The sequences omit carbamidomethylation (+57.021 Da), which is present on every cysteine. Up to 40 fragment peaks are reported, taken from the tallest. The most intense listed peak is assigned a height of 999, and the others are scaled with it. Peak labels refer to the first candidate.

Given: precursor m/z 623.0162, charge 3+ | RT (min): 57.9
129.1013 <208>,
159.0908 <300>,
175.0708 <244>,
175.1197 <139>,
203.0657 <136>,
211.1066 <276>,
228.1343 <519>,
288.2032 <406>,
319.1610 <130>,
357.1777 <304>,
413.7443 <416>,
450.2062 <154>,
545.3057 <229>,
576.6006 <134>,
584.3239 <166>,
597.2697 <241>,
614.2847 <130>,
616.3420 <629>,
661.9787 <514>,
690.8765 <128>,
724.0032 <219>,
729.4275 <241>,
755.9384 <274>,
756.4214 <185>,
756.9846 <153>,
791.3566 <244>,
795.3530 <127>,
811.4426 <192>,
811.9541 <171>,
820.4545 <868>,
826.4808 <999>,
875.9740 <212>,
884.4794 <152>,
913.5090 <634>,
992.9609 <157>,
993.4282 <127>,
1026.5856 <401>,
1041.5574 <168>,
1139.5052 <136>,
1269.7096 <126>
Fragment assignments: 826.48 (y7) | 820.45 (y14++) | 913.51 (y8) | 616.34 (y5) | 228.13 (b2) | 413.74 (y7++) | 288.20 (y2) | 1026.59 (y9) | 357.18 (b3) | 211.11 (b2-NH3) | 755.94 (y13++) | 729.43 (y6) | 545.31 (y4) | 875.97 (y15-NH3++) | 811.44 (y14-H2O++) | 1041.56 (b9) | 884.48 (y15++) | 175.12 (y1) | 690.88 (y12-NH3++) | 1269.71 (y11)
Hits:
1. VQELQDKLSPLAQELR (prob. 99%)
Chemical formula: C81H139N23O27 | Calculated monoisotopic mass: 1866.0211 Da | Mass error: +3.0 ppm | Share of listed intensity explained: 65% | Cleavages seen: 12 of 15 | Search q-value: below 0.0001 | Source protein: Apolipoprotein A-I (APOA1, P15497) | Protein positions: 157-172 | Species: Bos taurus | Observed mass: 1866.027 Da | Order taken from the database: L4-Q5, D6-K7, Q13-E14

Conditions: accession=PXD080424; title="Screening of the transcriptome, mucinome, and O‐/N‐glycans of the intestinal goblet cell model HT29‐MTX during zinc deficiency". Organism of origin: Homo sapiens. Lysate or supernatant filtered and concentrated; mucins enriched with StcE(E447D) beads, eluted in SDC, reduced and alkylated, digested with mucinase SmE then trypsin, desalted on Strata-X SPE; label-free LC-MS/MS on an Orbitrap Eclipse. Cleavage enzyme: trypsin. The fragmentation method was HCD, and the measurements were made on Orbitrap Eclipse.